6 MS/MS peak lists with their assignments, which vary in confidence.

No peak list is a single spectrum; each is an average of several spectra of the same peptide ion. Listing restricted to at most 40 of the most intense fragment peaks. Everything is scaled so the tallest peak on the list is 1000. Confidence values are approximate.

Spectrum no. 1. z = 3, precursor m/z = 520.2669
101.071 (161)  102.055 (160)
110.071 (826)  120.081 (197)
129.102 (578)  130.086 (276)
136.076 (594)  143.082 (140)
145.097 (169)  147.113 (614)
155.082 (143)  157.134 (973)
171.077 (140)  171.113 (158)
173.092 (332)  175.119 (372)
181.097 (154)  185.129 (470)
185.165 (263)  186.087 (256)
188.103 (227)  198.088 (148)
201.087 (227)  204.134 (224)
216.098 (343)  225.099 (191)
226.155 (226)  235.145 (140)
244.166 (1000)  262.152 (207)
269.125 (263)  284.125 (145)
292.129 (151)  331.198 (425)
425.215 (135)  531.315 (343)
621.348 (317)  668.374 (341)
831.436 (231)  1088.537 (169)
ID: LANTAEQYHSISPK, probability 99%
Share of listed intensity explained: 78%
Peak annotations:
101.071 imm(Q)
102.055 imm(E)
110.071 imm(H)
129.102 y1-H2O
130.086 y1-NH3
136.076 imm(Y)
145.097 internal-TA-CO
147.113 y1
155.082 internal-TA-H2O
157.134 a2
173.092 internal-TA
185.129 b2
186.087 internal-AN
188.103 internal-NT-CO
198.088 internal-NT-H2O
201.087 internal-AE
216.098 internal-NT
225.099 internal-HS
226.155 y2-H2O
244.166 y2
292.129 internal-QY
331.198 y3
425.215 internal-HSIS
531.315 y5
668.374 y6
831.436 y7
1088.537 y9

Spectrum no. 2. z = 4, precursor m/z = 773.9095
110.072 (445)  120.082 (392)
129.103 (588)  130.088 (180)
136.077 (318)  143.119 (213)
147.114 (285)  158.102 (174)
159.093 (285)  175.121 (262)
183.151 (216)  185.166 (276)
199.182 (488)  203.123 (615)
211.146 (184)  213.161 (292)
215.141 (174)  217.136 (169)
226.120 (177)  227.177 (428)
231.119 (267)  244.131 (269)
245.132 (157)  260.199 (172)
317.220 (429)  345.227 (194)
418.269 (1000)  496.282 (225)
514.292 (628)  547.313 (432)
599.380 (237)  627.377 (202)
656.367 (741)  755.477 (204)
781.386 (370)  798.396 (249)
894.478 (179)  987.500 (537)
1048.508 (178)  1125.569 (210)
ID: KRVEGYEISVAGNITPAWQVIGGYTQQK, probability 60%
Peak annotations:
129.103 y1-H2O
130.088 y1-NH3
136.077 imm(Y)
147.114 y1
159.093 imm(W)
244.131 y4-NH3++
245.132 b6+++
496.282 b4-NH3
781.386 y7
894.478 y8

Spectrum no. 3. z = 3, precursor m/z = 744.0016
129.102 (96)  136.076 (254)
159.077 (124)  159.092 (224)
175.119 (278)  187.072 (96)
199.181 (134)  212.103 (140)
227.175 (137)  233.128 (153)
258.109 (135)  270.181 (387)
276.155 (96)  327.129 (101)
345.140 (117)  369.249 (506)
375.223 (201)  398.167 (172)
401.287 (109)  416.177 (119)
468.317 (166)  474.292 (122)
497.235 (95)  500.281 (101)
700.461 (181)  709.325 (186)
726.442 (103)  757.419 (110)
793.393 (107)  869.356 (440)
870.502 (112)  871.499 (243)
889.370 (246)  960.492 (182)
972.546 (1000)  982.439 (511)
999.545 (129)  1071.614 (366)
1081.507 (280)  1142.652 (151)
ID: LDGLDC[Carbamidomethyl]TNPYVIC[Carbamidomethyl]NEQYR, probability 90%
Share of listed intensity explained: 26%
Peak annotations:
136.076 imm(Y)
175.119 y1
709.325 y5
869.356 y6
889.370 b8
982.439 y7
1081.507 y8

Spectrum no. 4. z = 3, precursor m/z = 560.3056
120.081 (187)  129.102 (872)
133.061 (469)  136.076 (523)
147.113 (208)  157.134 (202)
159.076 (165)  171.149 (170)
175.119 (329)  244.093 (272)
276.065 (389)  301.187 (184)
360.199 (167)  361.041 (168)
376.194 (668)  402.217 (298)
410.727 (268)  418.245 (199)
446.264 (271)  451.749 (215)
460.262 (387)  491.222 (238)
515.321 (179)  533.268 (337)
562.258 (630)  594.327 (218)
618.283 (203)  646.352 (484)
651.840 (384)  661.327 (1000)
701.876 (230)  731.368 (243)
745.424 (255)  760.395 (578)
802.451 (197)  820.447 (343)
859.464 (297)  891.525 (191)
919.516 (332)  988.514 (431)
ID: KRPFYQVVVADSRN, probability 99%
Share of listed intensity explained: 50%
Peak annotations:
120.081 imm(F)
133.061 y1
136.076 imm(Y)
376.194 y3
402.217 b6-NH3++
410.727 b6++
451.749 b7-NH3++
460.262 b7++
491.222 y4
562.258 y5
661.327 y6
760.395 y7
820.447 b6
859.464 y8
891.525 a7
919.516 b7

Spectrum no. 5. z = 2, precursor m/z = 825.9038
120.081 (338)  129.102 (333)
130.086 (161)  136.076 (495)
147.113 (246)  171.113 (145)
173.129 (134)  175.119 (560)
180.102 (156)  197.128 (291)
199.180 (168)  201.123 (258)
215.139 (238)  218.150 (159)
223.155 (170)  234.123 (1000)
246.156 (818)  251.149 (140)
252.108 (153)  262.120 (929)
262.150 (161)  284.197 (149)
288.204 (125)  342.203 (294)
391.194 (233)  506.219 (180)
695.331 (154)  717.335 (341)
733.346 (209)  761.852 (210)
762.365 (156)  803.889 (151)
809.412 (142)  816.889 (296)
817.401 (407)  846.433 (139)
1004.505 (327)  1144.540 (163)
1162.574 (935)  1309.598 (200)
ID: LDIM[Oxidation]GTGTLNIDESR, probability 99%
Share of listed intensity explained: 35%
Peak annotations:
175.119 y1
201.123 a2
262.150 y2
342.203 b3
391.194 y3
506.219 y4
733.346 y6
816.889 p-H2O++
817.401 p-NH3++
846.433 y7
1004.505 y9
1162.574 y11
1309.598 y12

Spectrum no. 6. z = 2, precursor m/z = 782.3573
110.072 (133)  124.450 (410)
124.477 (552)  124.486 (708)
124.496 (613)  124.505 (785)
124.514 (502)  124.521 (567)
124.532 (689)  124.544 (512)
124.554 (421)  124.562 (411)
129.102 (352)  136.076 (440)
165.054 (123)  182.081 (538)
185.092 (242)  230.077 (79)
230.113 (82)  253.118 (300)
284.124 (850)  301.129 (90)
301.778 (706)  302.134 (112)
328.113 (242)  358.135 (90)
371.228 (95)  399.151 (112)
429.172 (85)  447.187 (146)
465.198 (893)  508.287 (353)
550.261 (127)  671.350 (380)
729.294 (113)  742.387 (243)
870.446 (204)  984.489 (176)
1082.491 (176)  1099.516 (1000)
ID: KLEHYAQNDPDAY, probability 99%
Share of listed intensity explained: 45%
Peak annotations:
110.072 imm(H)
136.076 imm(Y)
182.081 y1
253.118 y2
284.124 internal-PDA
328.113 internal-DPD
358.135 internal-QND
371.228 b3
399.151 internal-DPDA
429.172 internal-AQND
447.187 y4-H2O
465.198 y4
508.287 b4
550.261 b9++
671.350 b5
742.387 b6
870.446 b7
984.489 b8
1082.491 b9-NH3
1099.516 b9

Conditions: Organism of origin: Escherichia coli. Fragmentation was done with HCD.